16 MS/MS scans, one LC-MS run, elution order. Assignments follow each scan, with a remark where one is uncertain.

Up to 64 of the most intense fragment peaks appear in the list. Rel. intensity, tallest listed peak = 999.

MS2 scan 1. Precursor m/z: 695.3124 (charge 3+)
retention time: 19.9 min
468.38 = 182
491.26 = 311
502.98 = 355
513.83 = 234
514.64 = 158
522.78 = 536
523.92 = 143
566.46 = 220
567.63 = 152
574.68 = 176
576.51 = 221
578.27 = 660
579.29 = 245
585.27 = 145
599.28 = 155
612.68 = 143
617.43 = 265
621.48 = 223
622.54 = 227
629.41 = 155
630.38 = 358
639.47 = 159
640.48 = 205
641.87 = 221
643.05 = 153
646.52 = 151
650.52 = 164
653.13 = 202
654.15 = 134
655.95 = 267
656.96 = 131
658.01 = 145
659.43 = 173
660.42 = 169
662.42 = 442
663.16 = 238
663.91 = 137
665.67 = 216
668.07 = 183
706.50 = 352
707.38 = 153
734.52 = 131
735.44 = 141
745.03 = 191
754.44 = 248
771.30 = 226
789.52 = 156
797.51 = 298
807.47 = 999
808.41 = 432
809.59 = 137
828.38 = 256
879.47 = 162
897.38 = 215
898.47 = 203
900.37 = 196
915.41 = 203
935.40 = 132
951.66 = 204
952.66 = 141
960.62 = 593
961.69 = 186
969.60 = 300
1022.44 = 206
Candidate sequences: no confident match

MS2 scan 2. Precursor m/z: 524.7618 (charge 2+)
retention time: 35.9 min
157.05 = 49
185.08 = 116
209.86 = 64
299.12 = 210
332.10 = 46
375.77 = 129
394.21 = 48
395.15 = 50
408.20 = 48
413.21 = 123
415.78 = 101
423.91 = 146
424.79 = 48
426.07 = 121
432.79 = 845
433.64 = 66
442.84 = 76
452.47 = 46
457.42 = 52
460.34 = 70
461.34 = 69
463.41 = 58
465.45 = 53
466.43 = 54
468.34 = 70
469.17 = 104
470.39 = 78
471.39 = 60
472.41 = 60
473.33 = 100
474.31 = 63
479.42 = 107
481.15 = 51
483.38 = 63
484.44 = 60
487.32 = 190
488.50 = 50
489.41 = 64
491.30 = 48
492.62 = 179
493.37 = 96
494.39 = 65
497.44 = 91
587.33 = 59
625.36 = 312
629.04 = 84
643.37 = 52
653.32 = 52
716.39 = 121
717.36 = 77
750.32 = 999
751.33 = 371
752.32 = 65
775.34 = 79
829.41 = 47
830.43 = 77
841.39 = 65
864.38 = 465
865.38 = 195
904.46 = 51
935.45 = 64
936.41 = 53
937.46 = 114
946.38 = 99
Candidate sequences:
* IANPEM[Oxidation]VMK: very low
* IANPEMVM[Oxidation]K: very low
Peak identities (top candidate): y6 = 750.32 | y7^2 = 432.79 | y7 = 864.38 | y6 13C = 751.33 | b3 = 299.12 | y7 13C = 865.38 | y7-H2O^2 = 423.91 | y6^2 = 375.77 | b2 = 185.08 | y8 = 935.45 | y5 = 653.32 | a2 = 157.05

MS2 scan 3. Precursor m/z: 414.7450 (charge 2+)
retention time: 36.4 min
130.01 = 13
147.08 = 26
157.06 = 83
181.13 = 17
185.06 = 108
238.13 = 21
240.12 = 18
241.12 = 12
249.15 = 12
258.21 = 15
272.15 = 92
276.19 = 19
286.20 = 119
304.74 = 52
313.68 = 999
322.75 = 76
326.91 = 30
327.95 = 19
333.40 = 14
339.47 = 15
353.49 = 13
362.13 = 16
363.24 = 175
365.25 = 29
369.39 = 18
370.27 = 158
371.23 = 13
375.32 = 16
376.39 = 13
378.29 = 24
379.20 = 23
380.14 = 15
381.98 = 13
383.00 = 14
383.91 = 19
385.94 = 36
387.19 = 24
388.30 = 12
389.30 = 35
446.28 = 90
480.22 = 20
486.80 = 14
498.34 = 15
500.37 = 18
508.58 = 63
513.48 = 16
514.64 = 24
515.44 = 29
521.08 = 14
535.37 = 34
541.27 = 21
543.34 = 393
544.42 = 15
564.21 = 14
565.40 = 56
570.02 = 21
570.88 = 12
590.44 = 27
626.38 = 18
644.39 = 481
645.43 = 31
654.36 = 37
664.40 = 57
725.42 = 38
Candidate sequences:
* ALTPGIEK: high
Peak identities: y6-H2O^2 = 313.68 | y6 = 644.39 | y5 = 543.34 | y7-H2O^2 = 370.27 | b3 = 286.20 | b2 = 185.06 | y5^2 = 272.15 | y4 = 446.28 | a2 = 157.06 | y6^2 = 322.75 | b7-H2O = 664.40 | a7 = 654.36 | y3 = 389.30 | b6-H2O = 535.37 | y6 13C = 645.43 | b4-H2O = 365.25 | y1 = 147.08 | y5 13C = 544.42

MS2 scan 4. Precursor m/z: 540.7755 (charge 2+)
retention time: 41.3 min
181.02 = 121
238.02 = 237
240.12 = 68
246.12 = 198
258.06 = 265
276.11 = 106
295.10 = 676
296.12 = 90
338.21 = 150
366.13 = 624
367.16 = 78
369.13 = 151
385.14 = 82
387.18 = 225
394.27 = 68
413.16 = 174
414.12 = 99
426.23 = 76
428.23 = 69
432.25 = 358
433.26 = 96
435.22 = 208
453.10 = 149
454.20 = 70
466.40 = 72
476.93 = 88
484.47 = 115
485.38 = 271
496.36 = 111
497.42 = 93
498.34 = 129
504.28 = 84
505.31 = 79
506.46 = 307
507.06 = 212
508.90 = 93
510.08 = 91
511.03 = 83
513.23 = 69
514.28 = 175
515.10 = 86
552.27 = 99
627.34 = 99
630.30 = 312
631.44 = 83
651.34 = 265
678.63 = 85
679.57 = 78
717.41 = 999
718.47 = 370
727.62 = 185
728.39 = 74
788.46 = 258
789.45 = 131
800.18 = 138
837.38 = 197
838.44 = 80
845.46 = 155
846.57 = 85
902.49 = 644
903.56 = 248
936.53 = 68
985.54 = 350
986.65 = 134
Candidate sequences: no confident match

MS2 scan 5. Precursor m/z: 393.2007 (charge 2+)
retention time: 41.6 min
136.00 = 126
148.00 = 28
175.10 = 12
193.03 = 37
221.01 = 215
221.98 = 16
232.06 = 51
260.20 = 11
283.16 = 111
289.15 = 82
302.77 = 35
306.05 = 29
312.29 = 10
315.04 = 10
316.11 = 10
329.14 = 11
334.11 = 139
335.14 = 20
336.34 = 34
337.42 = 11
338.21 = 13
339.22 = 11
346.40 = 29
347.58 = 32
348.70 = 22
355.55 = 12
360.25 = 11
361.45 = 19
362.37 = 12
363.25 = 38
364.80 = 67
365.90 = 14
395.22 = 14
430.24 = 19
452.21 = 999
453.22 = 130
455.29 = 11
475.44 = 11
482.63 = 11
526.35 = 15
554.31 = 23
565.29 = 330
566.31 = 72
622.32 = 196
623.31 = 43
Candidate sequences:
* YGIGYGR: fairly high
Peak identities: y4 = 452.21 | y5 = 565.29 | b2 = 221.01 | y6 = 622.32 | b3 = 334.11 | y4 13C = 453.22 | y5^2 = 283.16 | y5 13C = 566.31 | y2 = 232.06 | y6 13C = 623.31 | a4 = 363.25 | a2 = 193.03 | b5 = 554.31

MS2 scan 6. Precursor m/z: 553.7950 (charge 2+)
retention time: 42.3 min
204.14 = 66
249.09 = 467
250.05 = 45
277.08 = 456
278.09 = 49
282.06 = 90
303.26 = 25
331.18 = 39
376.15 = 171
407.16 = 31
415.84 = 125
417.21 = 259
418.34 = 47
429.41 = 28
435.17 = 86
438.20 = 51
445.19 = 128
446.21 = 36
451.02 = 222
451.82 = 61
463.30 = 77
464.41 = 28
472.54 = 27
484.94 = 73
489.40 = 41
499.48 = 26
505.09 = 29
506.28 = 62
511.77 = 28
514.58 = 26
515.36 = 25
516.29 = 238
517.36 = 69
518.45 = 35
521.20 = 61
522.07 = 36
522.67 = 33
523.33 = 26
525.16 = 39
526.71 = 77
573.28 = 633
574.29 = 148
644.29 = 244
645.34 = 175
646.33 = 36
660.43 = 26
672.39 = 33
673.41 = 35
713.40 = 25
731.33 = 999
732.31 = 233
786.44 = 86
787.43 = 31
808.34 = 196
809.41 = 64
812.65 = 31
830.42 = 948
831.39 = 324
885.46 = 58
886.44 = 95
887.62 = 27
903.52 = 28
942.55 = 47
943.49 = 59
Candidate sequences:
* YLVSAPNGTGK: fairly high
Peak identities: y8 = 731.33 | y9 = 830.42 | y6 = 573.28 | a2 = 249.09 | b2 = 277.08 | y9 13C = 831.39 | y7 = 644.29 | b5-H2O = 516.29 | y8 13C = 732.31 | b3 = 376.15 | y6 13C = 574.29 | b4-H2O = 445.19 | y9^2 = 415.84 | b9-NH3 = 886.44 | a4 = 435.17 | b4 = 463.30 | b5-H2O 13C = 517.36 | y2 = 204.14 | a5 = 506.28 | b9-H2O = 885.46 | b9 = 903.52 | b4 13C = 464.41 | b9-NH3 13C = 887.62 | y8-H2O = 713.40

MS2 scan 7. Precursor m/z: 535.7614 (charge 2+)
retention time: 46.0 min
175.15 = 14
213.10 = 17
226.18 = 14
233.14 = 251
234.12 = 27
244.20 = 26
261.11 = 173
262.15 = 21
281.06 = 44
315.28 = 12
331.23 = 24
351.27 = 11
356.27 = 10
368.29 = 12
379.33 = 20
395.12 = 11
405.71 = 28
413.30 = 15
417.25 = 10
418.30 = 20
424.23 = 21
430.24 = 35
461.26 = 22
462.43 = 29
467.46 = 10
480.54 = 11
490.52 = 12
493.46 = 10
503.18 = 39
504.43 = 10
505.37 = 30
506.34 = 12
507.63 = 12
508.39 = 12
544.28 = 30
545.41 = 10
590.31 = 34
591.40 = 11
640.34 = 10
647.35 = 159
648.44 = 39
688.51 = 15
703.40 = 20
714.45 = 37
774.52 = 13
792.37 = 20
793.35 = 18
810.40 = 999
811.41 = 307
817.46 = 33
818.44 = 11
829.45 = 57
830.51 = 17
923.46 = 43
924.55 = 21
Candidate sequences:
* FLYDNSSPK: fairly high
Peak identities: y7 = 810.40 | y7 13C = 811.41 | a2 = 233.14 | b2 = 261.11 | y6 = 647.35 | y8 = 923.46 | y6 13C = 648.44 | y8^2 = 462.43 | y7^2 = 405.71 | y2 = 244.20 | y3 = 331.23 | b3 = 424.23 | y4 = 418.30

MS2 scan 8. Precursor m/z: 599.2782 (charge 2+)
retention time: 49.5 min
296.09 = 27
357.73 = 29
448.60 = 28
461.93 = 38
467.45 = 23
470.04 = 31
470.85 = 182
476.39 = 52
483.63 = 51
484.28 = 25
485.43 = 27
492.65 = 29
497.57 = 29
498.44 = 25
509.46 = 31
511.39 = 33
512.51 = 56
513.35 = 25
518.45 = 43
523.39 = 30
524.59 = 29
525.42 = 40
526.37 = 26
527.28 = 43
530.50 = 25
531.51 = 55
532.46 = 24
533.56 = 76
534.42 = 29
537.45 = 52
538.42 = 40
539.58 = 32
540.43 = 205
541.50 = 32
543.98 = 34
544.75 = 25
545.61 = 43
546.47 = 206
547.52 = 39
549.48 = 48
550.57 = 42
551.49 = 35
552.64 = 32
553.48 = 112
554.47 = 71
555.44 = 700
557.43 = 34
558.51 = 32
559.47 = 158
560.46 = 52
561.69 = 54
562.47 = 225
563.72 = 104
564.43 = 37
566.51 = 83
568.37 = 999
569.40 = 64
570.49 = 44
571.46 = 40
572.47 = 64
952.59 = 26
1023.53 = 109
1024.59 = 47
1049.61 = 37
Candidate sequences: no peptide assigned

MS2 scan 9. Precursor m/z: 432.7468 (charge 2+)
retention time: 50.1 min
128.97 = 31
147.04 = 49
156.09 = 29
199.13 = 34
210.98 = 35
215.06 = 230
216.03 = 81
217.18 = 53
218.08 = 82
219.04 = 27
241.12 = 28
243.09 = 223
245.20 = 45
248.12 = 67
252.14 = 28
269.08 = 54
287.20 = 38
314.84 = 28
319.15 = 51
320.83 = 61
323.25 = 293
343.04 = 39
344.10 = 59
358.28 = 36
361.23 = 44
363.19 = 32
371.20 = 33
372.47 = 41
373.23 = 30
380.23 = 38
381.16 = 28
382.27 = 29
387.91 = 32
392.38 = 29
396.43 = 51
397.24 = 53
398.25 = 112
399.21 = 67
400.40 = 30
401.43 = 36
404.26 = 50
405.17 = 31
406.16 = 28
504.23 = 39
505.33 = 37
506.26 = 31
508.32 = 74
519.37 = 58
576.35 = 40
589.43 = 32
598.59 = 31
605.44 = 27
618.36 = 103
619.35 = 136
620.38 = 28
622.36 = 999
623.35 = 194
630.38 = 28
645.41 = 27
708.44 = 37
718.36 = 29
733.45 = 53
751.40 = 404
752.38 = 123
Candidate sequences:
* IENFITK: fairly high
Peak identities: y5 = 622.36 | y6 = 751.40 | a2 = 215.06 | b2 = 243.09 | y5 13C = 623.35 | y6 13C = 752.38 | y4 = 508.32 | y2 = 248.12 | y6-H2O = 733.45 | y1 = 147.04 | y3 = 361.23 | b4 = 504.23 | b6 = 718.36

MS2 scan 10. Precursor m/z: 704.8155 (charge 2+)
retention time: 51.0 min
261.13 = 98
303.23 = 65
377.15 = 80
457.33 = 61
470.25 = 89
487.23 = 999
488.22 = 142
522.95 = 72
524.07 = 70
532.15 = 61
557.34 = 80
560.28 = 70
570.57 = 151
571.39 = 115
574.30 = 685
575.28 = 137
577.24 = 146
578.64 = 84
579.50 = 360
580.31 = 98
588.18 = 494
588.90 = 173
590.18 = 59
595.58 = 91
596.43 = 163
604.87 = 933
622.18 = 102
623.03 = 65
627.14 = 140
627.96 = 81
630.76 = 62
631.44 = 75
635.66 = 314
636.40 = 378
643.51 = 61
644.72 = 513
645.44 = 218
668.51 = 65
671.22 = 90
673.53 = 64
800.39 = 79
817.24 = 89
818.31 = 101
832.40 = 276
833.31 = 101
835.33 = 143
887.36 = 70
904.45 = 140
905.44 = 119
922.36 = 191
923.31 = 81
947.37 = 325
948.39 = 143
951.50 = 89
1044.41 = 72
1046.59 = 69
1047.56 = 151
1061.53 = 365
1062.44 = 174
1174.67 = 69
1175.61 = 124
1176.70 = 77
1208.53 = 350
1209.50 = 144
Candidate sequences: unidentified

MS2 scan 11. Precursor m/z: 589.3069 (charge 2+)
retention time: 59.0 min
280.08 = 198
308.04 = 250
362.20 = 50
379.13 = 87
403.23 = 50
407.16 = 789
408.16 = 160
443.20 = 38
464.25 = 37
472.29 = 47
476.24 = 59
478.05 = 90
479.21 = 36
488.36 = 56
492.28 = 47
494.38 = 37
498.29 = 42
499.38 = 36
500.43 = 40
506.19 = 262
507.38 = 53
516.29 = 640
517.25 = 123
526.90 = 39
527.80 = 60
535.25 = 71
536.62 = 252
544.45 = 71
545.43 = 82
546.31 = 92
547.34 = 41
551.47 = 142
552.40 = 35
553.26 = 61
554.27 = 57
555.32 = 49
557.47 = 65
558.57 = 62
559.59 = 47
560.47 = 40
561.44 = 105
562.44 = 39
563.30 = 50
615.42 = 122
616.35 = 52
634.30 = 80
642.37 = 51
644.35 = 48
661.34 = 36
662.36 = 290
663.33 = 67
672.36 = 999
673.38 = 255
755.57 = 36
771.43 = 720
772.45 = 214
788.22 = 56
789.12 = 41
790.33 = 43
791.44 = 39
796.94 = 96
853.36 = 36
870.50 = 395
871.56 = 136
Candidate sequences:
* C[Carbamidomethyl]FVVGVPNTGK: fairly high
Peak identities: y7 = 672.36 | b3 = 407.16 | y8 = 771.43 | y5 = 516.29 | y9 = 870.50 | b6 = 662.36 | b4 = 506.19 | y7 13C = 673.38 | b2 = 308.04 | y8 13C = 772.45 | a2 = 280.08 | b3 13C = 408.16 | y9 13C = 871.56 | y5 13C = 517.25 | y6 = 615.42 | a3 = 379.13 | a6 = 634.30 | a5 = 535.25 | b6 13C = 663.33 | b4 13C = 507.38 | y6 13C = 616.35 | b5 = 563.30 | b6-H2O = 644.35 | y5-H2O = 498.29

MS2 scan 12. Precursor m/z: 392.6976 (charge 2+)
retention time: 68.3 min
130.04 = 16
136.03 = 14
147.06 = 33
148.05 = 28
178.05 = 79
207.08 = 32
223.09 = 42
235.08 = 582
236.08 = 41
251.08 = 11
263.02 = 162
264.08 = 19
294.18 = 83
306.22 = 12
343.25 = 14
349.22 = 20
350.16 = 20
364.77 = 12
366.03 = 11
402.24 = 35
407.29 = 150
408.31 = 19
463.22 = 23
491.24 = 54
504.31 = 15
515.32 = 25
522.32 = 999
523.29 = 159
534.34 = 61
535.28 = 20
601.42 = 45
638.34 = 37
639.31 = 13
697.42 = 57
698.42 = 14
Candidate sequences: none found

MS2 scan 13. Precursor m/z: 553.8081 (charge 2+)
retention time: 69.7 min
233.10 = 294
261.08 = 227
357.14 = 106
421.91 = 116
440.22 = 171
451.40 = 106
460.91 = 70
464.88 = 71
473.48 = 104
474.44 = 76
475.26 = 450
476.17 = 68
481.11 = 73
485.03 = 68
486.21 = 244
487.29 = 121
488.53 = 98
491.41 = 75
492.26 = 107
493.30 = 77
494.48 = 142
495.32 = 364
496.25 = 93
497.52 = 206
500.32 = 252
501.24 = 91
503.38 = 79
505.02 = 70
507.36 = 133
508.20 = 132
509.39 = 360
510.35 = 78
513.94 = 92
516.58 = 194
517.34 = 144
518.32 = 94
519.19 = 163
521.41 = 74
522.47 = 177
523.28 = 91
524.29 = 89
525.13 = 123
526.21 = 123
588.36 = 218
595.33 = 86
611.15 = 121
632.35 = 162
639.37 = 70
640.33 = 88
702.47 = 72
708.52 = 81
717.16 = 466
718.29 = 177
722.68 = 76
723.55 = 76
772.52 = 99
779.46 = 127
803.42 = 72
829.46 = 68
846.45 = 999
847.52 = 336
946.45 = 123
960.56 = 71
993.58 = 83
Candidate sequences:
* LFEELSIQK: fairly high
Peak identities: y7 = 846.45 | y4 = 475.26 | y7 13C = 847.52 | a2 = 233.10 | b2 = 261.08 | y5 = 588.36 | y8^2 = 497.52 | b4 = 519.19 | b5 = 632.35 | y8 = 993.58 | b8 = 960.56 | y4 13C = 476.17 | y7-NH3 = 829.46

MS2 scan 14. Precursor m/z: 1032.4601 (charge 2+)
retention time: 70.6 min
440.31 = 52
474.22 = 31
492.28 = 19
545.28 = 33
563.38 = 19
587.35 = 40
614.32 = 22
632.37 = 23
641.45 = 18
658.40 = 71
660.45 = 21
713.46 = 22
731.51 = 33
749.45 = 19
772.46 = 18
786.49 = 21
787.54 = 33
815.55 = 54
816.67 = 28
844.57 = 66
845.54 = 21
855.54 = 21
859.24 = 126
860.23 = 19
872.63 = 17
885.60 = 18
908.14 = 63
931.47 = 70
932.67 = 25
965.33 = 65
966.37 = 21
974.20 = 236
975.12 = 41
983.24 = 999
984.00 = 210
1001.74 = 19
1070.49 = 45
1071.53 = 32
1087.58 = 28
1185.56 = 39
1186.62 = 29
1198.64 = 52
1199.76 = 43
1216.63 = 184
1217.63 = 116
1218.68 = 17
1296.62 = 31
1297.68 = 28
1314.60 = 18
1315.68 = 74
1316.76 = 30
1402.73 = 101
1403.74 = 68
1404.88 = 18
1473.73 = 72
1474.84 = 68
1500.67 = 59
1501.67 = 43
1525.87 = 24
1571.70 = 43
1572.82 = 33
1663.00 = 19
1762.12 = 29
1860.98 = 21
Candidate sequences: unidentified

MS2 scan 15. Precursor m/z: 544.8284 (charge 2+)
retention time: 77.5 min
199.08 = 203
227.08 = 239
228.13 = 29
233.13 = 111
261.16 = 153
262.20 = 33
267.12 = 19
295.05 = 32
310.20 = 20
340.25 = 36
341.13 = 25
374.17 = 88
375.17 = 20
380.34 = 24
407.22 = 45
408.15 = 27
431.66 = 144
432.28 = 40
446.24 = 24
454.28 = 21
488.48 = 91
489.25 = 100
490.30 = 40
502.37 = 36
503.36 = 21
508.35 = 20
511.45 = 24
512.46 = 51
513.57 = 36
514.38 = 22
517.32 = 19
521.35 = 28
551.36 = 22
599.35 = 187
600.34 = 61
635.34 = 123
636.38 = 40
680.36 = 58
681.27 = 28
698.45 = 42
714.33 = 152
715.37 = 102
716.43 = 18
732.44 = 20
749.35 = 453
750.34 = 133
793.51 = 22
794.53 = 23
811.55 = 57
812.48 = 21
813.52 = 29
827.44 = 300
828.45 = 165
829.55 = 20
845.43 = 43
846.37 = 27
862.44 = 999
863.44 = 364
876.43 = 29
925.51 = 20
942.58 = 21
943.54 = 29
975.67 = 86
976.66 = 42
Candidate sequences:
* ILINNFLNK: high
Peak identities: y7 = 862.44 | y6 = 749.35 | y7 13C = 863.44 | b2 = 227.08 | a2 = 199.08 | y2 = 261.16 | y7^2 = 431.66 | y6 13C = 750.34 | y5 = 635.34 | y8^2 = 488.48 | y3 = 374.17 | y8 = 975.67 | y7-NH3 = 845.43 | y8 13C = 976.66 | y5 13C = 636.38 | b3 = 340.25 | y4 = 521.35 | y7-NH3 13C = 846.37 | b5-NH3 = 551.36 | b4 = 454.28 | b8 = 942.58 | b8-NH3 = 925.51

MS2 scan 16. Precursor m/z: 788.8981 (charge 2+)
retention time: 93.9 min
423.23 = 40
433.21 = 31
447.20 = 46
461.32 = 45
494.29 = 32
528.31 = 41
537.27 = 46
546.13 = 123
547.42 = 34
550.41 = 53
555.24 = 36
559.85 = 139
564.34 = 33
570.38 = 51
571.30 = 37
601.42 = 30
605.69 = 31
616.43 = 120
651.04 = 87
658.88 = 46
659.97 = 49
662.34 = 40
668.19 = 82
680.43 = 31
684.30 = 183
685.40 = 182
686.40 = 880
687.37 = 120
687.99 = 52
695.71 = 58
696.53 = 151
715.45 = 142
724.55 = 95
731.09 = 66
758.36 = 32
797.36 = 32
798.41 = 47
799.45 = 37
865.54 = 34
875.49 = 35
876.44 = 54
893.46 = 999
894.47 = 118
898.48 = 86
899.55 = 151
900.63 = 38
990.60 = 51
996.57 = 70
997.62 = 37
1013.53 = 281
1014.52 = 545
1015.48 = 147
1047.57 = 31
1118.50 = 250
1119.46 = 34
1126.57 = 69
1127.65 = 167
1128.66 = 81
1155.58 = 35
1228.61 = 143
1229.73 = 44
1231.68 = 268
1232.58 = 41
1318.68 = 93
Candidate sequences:
* VSYTIDTINFFEK: high
Peak identities: b8 = 893.46 | y8 = 1013.53 | y5 = 684.30 | b5-H2O = 546.13 | b8 13C = 894.47 | y7 = 898.48 | y8-NH3 = 996.57 | b9-NH3 = 990.60 | y4 = 570.38 | y8-NH3 13C = 997.62 | b8-H2O = 875.49 | b5 = 564.34 | y6 = 797.36 | b4-H2O = 433.21

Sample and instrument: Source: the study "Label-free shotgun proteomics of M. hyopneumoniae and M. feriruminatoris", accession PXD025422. Organisms in this study: Mesomycoplasma hyopneumoniae 232 and Mycoplasma feriruminatoris. Conditions of this sample: strain: 232; material: cells; medium: Hayflick medium without glucose with 0.5% sodium pyruvate; time: 48 h growth. Cleaved with trypsin. Instrument = LTQ Orbitrap Velos; fragmentation = CID. Fragment masses are of low resolution, good to about 0.5 m/z.